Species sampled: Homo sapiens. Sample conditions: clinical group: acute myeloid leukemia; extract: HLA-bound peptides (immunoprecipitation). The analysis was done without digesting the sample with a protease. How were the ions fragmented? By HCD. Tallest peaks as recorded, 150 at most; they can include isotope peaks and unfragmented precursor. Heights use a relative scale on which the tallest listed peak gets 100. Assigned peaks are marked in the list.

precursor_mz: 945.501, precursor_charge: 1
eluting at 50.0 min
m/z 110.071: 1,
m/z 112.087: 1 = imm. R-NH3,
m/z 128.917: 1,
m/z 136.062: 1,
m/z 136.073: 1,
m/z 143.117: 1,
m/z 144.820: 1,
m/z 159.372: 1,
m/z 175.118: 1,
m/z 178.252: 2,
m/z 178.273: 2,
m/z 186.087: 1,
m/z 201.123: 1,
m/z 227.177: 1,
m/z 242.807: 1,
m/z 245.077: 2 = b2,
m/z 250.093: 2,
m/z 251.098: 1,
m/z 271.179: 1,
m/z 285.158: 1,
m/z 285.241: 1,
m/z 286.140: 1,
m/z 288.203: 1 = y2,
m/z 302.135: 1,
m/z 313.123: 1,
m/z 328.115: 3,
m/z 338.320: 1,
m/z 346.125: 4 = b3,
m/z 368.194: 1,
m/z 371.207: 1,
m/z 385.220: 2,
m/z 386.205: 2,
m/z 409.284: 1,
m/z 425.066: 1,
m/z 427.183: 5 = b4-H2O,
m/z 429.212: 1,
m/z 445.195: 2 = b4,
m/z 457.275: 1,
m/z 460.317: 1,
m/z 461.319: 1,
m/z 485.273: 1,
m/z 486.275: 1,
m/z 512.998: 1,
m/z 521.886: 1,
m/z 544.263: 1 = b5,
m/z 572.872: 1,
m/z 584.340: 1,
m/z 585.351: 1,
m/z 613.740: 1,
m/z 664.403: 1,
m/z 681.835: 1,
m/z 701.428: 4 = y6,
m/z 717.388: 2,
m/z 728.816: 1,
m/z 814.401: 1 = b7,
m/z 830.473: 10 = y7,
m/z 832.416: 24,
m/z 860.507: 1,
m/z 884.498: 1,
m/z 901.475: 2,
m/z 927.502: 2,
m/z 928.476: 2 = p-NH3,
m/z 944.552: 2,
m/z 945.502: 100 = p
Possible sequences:
- DETVVNRI (prob. 99%)
Chemical formula: C39H68N12O15
Calculated monoisotopic mass: 944.4927 Da
Explained intensity: 63%
Backbone bonds with an ion: 7 of 7
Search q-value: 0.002
From protein: DNA mismatch repair protein Mlh1 (MLH1, P40692)
Location: 12-19
Order taken from the database: none